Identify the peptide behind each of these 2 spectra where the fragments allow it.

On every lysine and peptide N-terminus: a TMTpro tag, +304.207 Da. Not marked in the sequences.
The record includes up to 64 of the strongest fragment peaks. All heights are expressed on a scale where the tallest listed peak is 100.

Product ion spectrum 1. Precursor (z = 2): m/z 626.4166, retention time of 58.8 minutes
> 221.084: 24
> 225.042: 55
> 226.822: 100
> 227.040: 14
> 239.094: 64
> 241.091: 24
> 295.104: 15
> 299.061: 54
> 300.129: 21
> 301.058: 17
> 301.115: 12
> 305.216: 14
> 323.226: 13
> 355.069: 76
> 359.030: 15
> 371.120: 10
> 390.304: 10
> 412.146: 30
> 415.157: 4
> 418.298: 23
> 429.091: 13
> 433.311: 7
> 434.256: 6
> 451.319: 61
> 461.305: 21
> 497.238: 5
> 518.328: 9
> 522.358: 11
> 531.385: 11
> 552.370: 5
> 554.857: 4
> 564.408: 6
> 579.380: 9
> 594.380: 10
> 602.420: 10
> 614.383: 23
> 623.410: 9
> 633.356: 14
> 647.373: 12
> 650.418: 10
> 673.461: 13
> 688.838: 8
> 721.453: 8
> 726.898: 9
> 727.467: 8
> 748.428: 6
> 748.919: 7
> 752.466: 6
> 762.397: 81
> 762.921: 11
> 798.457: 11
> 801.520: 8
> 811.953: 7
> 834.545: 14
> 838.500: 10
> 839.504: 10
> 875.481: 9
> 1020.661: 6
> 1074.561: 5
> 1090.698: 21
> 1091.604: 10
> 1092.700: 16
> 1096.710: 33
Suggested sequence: LIAAGAK
Posterior probability: 0.50
Competing matches: LLAAGAK - 0.50
What each peak is, assuming the first:
305.216: intact tag
390.304: a1
418.298: b1
433.311: y1-H2O
451.319: y1
522.358: y2
531.385: b2
579.380: y3
602.420: b3
650.418: y4
673.461: b4
721.453: y5
801.520: b6
834.545: y6

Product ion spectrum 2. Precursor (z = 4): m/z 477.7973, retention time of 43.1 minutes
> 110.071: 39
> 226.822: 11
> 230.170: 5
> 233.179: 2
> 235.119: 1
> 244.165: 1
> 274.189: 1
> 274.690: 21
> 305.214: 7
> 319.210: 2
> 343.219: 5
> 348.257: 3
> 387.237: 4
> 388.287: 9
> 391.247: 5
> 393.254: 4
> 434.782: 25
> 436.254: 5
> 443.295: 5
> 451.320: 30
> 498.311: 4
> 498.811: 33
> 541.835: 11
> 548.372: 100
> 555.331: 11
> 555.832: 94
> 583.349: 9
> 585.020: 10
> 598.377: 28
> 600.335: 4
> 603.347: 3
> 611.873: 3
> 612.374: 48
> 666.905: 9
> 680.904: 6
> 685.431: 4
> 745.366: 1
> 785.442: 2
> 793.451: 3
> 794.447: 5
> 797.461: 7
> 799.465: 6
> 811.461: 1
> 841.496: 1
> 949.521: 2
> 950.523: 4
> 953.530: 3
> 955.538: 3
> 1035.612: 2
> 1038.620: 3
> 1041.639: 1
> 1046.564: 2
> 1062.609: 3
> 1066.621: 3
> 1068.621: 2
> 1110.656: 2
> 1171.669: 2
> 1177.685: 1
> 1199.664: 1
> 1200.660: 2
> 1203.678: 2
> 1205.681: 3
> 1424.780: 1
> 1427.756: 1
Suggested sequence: MKQNLHPK
Posterior probability: 0.65
Competing matches: MKQNIHPK - 0.35
What each peak is, assuming the first:
110.071: immonium H
235.119: internal HP
274.690: y2(2+)
305.214: intact tag
343.219: y3(2+)
391.247: y4-NH3(2+)
434.782: b2(2+)
436.254: b1
451.320: y1
498.811: b3(2+)
548.372: y2
555.832: b4(2+)
612.374: b5(2+)
680.904: b6(2+)
685.431: y3
1110.656: b4

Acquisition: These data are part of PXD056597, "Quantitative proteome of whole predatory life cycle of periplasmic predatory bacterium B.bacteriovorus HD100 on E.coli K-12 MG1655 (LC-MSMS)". The origin of the sample is Bdellovibrio bacteriovorus HD100. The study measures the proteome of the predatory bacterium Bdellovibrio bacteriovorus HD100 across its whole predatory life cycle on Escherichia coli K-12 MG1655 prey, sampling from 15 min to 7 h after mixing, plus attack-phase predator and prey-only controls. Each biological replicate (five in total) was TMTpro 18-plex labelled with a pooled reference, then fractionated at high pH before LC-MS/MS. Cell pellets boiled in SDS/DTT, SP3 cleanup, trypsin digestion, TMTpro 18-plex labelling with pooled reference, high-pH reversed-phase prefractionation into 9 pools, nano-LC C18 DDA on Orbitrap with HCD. Sample conditions: strain: HD100 and K-12 MG1655; material: cell pellet; genotype: wild type; medium: Ca/HEPES buffer. Digestion enzyme: trypsin. Which instrument? Orbitrap Fusion Lumos.